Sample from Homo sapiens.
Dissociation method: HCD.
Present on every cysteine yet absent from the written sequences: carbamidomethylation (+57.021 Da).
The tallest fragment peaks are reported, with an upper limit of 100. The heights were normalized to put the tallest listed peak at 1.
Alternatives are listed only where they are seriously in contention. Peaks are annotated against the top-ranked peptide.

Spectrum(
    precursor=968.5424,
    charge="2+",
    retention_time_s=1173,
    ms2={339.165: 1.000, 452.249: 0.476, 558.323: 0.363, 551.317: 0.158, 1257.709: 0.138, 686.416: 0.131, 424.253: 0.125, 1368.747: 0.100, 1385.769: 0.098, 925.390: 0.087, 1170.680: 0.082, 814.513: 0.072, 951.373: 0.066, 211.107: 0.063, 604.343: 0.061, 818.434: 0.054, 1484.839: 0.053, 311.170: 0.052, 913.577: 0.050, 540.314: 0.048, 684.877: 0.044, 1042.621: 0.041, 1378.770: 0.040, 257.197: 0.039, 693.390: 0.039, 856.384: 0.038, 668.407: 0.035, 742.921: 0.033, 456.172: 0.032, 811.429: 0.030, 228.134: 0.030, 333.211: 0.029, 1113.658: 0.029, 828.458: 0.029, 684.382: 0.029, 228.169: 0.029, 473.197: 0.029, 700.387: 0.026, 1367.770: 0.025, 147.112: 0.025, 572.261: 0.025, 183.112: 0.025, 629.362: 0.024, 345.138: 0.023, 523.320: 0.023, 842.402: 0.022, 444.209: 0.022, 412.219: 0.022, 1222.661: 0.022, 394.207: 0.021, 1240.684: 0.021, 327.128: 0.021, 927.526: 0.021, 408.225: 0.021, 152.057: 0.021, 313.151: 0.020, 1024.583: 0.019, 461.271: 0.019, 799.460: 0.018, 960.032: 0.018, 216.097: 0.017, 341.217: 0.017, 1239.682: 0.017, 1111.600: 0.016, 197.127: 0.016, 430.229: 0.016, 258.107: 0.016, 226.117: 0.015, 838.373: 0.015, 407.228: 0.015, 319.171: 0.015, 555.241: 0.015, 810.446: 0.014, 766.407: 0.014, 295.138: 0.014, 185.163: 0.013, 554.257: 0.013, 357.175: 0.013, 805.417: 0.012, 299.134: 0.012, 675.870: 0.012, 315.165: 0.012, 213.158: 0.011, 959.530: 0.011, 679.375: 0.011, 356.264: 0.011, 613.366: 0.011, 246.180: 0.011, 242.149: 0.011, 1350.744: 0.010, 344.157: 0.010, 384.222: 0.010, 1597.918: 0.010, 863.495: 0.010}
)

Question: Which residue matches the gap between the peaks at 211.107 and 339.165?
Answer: A difference of 128.058 is observed; it matches glutamine (Q), residue mass 128.059.

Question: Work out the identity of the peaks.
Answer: 147.112 [y1 +K], 246.180 [y2 +V], 333.211 [y3 +S], 461.271 [y5 +GA], 558.323 [y6 +P], 686.416 [y7 +K], 814.513 [y8 +K], 913.577 [y9 +V], 1042.621 [y10 +E], 1113.658 [y11 +A], 1170.680 [y12 +G], 1257.709 [y13 +S], 629.362 [y13²⁺], 1385.769 [y14 +Q], 693.390 [y14²⁺], 1484.839 [y15 +V], 742.921 [y15²⁺], 1597.918 [y16 +L], 799.460 [y16²⁺], 863.495 [y17²⁺ +Q], 211.107 [b2 +(pyro)-QV], 339.165 [b3 +Q], 452.249 [b4 +L], 551.317 [b5 +V], 679.375 [b6 +Q], 766.407 [b7 +S], 1378.770 [b13], 228.169 [y2-H2O], 540.314 [y6-H2O], 668.407 [y7-H2O], 1240.684 [y13-NH3], 1367.770 [y14-H2O], 1368.747 [y14-NH3], 684.382 [y14-H2O²⁺], 684.877 [y14-NH3²⁺], 805.417 [b8-H2O], 183.112 [a2], 311.170 [a3], 424.253 [a4], 523.320 [a5], 959.530 [parent-H2O²⁺], 960.032 [parent-NH3²⁺], 185.163 [int. LV-CO], 213.158 [int. LV], 216.097 [int. QS], 226.117 [int. PGA], 228.134 [int. VQ], 242.149 [int. QL], 257.197 [int. KK], 258.107 [int. GAE], 313.151 [int. PGAS], 315.165 [int. VQS], 341.217 [int. VQL], 344.157 [int. QSGA], 345.138 [int. SGAE], 356.264 [int. VKK], 357.175 [int. GAEV], 412.219 [int. PGASV]

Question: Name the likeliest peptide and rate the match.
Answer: (pyro)-QVQLVQSGAEVKKPGASVK
How sure: firm, 99%

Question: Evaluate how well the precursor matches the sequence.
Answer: The calculated m/z equals 968.5467; accordingly, the error equals -4.5 ppm.

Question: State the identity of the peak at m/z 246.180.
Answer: Peak at m/z 246.180, assigned y2: the last 2 residues (VK), charge 1+.